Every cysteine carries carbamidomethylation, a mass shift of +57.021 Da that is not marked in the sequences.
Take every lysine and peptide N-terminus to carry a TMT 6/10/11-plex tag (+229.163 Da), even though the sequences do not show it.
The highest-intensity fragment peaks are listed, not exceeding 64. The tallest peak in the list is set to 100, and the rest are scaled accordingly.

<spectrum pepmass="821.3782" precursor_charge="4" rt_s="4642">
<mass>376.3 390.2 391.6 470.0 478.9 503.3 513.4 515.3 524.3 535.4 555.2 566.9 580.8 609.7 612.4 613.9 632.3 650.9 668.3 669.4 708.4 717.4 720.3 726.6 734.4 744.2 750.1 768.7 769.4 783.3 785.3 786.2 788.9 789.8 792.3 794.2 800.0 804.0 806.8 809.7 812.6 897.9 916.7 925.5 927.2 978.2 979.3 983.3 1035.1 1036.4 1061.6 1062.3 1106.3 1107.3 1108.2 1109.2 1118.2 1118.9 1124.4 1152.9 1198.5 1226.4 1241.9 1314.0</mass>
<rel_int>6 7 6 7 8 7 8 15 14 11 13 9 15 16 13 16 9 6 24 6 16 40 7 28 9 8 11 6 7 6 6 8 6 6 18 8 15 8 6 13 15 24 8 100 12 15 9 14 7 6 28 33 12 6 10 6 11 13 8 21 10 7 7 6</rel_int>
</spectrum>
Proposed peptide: STHTGSSCIGTDPNRNFDAGWCEIGASR
Reliability: 0.99
Other contenders: none found
Modified residues: only the fixed ones
Calculated mass: 3281.4781 Da
Mass error: +1.7 ppm
Share of listed intensity explained: 48%
Bonds covered: 13 of 27
Species: Homo sapiens
Observed mass: 3281.484 Da
Order not fixed by the main ion series: S1-H3, G5-S6, G10-D12, P13-D18, I24-R28
Labelled peaks:
y5+	503.3
b8++	524.3
b3+	555.2
b9++	580.8
y6+	632.3
y19+++ or b12-H2O++	708.4
b12++	717.4
b19+++	750.1
y7+	792.3
y16++	925.5
y8+	978.2
y8+ 13C	979.3
y17++ or y27-H2O+++	983.3
y9+	1035.1
y19++	1062.3
y10+	1106.3
y10+ 13C	1107.3
y20++	1118.9
b19++	1124.4
b20++	1152.9
y21++	1198.5
y22++	1241.9
y24++	1314.0

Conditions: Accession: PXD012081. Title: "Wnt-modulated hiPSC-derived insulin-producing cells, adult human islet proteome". Species of origin: Homo sapiens. The sample: run type: fraction series; material: hiPSC-derived pancreatic endocrine cells and adult pancreatic islets (mixed in TMT pool); extract: basic pH reversed-phase peptide fraction. Peptides were produced with trypsin as the protease. Run on Orbitrap Fusion, fragmented with CID. Fragments were measured at unit resolution, so match them within 0.5 m/z.